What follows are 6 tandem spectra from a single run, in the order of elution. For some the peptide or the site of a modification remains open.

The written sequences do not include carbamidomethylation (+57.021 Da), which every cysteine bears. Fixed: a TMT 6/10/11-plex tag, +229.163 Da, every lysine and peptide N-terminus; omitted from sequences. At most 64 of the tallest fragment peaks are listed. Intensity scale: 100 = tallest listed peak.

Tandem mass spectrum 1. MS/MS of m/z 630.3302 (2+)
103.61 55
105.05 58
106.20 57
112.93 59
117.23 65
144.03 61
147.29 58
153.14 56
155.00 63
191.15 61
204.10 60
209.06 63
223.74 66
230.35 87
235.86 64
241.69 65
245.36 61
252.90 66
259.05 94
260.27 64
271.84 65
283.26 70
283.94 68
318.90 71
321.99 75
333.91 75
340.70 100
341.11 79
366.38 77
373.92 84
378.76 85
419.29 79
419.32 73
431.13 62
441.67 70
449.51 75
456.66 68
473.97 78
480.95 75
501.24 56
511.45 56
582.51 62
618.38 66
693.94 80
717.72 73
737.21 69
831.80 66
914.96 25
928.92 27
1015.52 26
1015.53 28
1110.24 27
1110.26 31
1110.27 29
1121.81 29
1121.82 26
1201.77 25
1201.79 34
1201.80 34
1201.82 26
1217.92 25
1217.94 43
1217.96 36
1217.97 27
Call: no peptide assigned

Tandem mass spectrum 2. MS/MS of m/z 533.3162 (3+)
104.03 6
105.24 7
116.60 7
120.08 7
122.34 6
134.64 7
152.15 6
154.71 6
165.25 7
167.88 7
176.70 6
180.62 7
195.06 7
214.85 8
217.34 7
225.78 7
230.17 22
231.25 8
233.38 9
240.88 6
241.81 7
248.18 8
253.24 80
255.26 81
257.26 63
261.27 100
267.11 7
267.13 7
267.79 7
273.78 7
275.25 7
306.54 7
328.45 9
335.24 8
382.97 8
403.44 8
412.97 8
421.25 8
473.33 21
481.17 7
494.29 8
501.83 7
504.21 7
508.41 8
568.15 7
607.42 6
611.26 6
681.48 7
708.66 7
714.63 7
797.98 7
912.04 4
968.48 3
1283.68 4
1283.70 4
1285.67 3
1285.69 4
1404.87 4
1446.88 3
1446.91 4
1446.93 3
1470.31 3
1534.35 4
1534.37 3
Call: none found

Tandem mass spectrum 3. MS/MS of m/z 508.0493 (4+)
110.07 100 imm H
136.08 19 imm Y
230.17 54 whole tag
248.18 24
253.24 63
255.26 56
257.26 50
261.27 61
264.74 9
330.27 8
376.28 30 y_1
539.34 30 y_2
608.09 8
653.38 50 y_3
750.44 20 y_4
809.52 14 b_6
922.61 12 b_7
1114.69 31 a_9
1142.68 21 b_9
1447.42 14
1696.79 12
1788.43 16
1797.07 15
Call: RPVGIGIYGHPNYK - 0.99
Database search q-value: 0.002

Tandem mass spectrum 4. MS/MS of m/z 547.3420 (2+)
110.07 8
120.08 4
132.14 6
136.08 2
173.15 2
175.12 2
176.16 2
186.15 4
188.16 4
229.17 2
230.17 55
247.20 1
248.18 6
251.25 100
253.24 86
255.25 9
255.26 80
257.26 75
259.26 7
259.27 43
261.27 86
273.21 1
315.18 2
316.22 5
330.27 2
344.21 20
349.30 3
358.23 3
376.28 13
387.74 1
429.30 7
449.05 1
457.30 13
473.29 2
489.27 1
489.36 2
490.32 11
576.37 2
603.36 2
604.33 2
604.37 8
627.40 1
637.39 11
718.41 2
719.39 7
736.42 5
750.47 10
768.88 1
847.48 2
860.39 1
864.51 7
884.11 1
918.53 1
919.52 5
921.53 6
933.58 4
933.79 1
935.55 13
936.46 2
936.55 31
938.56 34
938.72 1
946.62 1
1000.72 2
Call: none found

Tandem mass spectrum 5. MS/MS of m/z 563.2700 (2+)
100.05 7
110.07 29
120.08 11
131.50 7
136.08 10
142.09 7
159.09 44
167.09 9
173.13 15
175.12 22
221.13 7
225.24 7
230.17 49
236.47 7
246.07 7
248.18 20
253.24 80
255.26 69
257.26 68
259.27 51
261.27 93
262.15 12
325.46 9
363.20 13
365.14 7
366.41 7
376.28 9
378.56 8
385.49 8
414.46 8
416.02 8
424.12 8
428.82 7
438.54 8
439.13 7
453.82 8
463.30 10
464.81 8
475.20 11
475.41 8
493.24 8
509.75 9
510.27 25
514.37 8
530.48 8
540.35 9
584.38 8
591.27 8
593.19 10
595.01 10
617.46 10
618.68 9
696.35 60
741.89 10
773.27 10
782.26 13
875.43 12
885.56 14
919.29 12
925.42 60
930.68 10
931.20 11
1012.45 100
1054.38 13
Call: no confident match

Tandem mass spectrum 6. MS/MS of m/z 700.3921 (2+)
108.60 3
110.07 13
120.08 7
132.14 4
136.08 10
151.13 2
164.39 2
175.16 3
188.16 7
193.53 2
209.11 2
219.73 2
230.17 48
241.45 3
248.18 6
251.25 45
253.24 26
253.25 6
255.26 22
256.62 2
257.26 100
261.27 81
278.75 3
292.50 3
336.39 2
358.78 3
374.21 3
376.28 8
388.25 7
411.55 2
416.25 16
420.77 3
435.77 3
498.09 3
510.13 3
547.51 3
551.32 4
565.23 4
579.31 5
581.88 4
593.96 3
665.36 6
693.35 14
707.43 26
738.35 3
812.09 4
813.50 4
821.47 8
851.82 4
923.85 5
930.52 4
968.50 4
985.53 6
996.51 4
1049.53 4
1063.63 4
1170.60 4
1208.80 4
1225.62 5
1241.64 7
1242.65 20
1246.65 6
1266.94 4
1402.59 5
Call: no peptide assigned

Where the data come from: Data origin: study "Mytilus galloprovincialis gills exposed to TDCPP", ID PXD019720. The specimen is from Mytilus galloprovincialis. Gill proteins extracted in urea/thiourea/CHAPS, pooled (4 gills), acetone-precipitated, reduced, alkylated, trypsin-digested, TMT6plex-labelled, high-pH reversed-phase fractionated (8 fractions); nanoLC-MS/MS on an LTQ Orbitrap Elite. Sample details: run type: fraction series; material: gills; mixed conditions: control, solvent control (acetone) and TDCPP 10 µg/L at 7 and 28 days; extract: high pH reversed-phase peptide fraction; fraction: fraction 8. Protease: trypsin. The experiment used LTQ Orbitrap Elite as its mass spectrometer.